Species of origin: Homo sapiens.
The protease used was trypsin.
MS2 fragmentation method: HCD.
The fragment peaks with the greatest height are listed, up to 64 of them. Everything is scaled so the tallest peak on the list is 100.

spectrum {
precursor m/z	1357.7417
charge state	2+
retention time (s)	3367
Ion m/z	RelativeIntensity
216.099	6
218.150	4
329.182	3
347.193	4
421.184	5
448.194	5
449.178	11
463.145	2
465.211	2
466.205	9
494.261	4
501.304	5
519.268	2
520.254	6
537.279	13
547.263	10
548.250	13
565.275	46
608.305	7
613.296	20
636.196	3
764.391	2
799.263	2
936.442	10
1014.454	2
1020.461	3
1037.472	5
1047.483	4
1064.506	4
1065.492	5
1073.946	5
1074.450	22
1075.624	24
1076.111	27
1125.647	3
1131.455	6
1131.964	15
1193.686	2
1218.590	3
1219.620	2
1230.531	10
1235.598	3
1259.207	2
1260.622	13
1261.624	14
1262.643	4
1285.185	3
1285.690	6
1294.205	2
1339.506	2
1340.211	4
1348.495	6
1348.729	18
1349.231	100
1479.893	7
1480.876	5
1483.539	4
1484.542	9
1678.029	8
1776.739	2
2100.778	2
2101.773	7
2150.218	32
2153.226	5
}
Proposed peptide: QAEHVPPYDVVPSMRPVVLVGPSLK
Confidence: fairly high
Also possible: none in contention
Chemical formula: C124H200N32O34S | Calculated monoisotopic mass: 2713.4625 Da | Share of listed intensity explained: 56% | Protein: Voltage-dependent L-type calcium channel subunit beta-3 (CACNB3, P54284) | Location: 164-188 | Precursor neutral mass: 2713.469 Da
Fragment matches:
  501.304 y5
  1479.893 y14
  1678.029 y16
  2150.218 y20
  1075.624 y20^2
  1193.686 y22^2
  466.205 b4
  565.275 b5
  1037.472 b9
  1235.598 b11
  1285.185 y24-NH3^2
  448.194 b4-H2O
  449.178 b4-NH3
  547.263 b5-H2O
  548.250 b5-NH3
  1020.461 b9-NH3
  1218.590 b11-NH3
  1219.620 b23-NH3^2
  537.279 a5
  1348.729 p-H2O^2
  1349.231 p-NH3^2
  1285.690 y24-NH3^2 isotope